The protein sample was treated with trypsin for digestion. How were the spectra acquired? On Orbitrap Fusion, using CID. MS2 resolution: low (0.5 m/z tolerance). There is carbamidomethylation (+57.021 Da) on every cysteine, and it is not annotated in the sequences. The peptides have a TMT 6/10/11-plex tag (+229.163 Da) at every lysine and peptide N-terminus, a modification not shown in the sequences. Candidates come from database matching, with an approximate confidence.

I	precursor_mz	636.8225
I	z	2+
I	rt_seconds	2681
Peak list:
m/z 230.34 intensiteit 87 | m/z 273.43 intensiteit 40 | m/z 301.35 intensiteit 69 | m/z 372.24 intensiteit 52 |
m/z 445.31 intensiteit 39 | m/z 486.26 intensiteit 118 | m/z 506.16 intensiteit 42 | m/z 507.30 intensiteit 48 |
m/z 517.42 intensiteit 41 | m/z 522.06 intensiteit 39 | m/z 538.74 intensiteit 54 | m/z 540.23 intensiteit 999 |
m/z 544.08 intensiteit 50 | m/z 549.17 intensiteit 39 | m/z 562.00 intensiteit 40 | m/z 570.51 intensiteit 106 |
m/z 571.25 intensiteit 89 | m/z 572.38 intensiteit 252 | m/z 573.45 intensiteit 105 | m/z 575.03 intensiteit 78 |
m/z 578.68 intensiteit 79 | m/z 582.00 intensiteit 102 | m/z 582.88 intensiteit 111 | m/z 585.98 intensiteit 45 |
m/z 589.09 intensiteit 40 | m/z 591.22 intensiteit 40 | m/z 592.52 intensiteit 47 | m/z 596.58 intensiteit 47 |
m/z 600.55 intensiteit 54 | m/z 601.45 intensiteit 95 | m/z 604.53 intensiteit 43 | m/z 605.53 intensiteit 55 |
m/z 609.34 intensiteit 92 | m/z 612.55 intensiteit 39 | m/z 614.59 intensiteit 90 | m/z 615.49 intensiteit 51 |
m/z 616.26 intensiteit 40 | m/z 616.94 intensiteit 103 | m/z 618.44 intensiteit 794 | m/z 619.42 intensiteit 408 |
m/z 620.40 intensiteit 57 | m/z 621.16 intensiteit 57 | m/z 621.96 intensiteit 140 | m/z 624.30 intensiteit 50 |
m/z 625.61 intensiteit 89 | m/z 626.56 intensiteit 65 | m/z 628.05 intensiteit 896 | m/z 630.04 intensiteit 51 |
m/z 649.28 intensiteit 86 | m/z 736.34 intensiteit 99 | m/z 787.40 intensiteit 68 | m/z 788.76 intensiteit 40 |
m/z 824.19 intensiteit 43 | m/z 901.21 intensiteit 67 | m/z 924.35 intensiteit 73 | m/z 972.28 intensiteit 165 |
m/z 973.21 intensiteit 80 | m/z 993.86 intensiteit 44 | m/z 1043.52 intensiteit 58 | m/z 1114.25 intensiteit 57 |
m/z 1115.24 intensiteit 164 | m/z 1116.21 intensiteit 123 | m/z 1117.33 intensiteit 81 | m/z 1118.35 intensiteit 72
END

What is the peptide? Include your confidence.
#1 AANYSSTSSR (prob. 0.99)

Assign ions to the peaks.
{"301.35": "b(1)", "372.24": "b(2)", "486.26": "b(3)", "624.30": "y(6)", "628.05": "prec-H2O++", "649.28": "b(4)", "736.34": "b(5)", "787.40": "y(7)", "901.21": "y(8)", "924.35": "b(7)", "972.28": "y(9)", "973.21": "y(9) isotope"}

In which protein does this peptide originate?
Transmembrane protein 43 (Tmem43, Q9DBS1), residues 2 to 11.